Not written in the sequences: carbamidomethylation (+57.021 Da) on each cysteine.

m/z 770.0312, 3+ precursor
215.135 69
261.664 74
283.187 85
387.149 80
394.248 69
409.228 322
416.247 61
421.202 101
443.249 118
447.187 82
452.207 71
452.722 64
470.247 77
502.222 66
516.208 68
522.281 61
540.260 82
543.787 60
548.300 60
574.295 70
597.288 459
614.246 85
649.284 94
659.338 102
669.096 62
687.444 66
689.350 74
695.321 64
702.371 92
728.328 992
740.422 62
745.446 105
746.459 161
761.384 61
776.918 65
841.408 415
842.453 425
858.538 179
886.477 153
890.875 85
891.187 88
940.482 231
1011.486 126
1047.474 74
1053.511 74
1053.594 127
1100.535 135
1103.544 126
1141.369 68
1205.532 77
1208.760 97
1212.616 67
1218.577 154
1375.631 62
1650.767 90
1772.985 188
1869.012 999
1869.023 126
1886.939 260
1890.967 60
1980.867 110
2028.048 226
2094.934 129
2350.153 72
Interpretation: TIIDMSSAN[Deamidated]GVDYVIMGMPHR
Match probability: 0.80
Measured neutral mass: 2307.072 Da
Marked peaks:
215.135,b2
387.149,int N[Deamidated]GVD
409.228,y3
443.249,b4
447.187,int IDMS
574.295,b5
597.288,y5
659.338,y11^2
728.328,y6
841.408,y7
940.482,y8
1047.474,y19^2
1103.544,y9
1205.532,b12
1218.577,y10
1980.867,y18

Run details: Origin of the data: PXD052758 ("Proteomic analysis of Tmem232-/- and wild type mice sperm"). The sample under study is from Mus musculus. Protease: trypsin. Source instrument: timsTOF Pro. Where isotope peaks gave a fragment's charge, it was converted to its singly charged m/z.